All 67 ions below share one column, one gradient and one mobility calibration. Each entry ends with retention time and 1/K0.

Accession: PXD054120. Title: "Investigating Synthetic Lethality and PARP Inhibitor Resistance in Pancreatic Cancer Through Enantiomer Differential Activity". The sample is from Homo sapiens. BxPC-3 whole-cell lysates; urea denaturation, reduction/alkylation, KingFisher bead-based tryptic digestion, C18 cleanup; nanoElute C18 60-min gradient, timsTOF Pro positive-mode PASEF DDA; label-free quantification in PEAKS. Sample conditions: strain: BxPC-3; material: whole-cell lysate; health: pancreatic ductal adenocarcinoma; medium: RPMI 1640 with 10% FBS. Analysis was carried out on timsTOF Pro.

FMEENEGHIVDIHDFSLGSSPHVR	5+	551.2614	36.6	0.885
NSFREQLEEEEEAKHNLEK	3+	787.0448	24.4	1.003
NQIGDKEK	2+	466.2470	6.9	0.796
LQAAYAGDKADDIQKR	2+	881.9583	17.4	1.164
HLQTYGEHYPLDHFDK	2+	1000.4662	24.8	1.165
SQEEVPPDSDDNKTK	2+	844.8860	13.4	1.057
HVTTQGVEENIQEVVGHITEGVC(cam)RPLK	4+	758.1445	45.5	1.013
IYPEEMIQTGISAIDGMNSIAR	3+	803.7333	57.7	1.058
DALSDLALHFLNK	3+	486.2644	52.0	0.801
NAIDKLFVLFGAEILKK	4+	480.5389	56.5	0.821
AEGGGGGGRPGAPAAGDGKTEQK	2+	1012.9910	7.5	1.112
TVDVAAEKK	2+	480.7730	9.4	0.816
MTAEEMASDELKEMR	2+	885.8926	36.5	1.178
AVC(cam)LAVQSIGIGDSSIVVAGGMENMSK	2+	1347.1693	58.3	1.364
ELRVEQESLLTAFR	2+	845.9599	40.2	1.095
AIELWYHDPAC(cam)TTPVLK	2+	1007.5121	39.5	1.192
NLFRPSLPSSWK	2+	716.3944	35.7	0.998
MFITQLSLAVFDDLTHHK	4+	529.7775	57.5	0.800
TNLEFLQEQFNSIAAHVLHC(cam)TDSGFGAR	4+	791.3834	57.3	0.992
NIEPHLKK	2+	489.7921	16.8	0.829
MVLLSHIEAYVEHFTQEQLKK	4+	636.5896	50.1	0.865
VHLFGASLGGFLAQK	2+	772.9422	42.8	1.069
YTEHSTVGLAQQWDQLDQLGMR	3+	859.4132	43.0	0.955
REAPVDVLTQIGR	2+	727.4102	33.9	0.981
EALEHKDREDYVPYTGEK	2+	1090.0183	20.0	1.156
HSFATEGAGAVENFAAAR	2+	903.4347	31.7	1.095
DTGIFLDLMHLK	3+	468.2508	51.1	0.806
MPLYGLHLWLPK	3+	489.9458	46.6	0.863
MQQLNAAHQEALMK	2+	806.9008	22.7	1.124
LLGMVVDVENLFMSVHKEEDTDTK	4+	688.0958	54.9	0.900
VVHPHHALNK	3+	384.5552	7.2	0.759
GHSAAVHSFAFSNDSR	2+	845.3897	18.9	1.079
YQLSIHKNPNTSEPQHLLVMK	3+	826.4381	27.9	0.967
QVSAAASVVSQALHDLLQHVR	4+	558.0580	55.4	0.856
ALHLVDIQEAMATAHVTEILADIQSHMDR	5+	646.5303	57.6	0.919
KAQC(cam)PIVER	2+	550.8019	13.1	0.882
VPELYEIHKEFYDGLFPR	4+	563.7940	44.2	0.904
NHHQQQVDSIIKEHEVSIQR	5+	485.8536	23.0	0.841
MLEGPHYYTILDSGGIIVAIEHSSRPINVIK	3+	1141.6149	50.0	1.330
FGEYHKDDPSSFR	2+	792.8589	19.5	1.035
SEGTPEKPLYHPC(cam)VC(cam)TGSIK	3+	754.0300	23.6	0.987
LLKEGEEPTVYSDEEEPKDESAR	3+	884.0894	23.7	0.950
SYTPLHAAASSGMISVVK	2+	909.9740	32.7	1.147
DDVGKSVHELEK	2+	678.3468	17.7	0.962
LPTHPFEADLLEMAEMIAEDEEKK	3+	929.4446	56.8	1.118
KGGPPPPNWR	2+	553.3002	15.5	0.844
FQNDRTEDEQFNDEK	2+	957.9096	17.9	1.082
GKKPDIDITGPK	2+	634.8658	17.0	0.947
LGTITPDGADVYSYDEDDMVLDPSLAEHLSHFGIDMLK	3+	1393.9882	57.9	1.187
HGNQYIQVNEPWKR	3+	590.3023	25.1	0.856
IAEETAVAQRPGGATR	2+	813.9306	17.3	1.085
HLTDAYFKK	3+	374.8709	17.2	0.712
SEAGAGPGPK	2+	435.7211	10.1	0.772
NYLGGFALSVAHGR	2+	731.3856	35.1	1.067
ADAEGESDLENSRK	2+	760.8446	14.0	1.044
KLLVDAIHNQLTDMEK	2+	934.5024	36.1	1.153
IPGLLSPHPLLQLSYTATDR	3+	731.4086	45.9	0.915
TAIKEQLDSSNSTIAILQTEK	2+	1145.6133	34.6	1.265
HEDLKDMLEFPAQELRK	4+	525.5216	38.2	0.836
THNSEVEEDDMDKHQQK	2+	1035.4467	7.6	1.127
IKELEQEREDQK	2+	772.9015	12.7	1.027
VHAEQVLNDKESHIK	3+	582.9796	16.3	0.844
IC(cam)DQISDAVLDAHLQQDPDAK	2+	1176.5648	36.1	1.253
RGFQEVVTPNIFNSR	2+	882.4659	36.5	1.112
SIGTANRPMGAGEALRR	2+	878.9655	18.7	1.112
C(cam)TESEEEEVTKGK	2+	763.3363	13.8	1.029
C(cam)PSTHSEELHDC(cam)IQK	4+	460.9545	15.5	0.769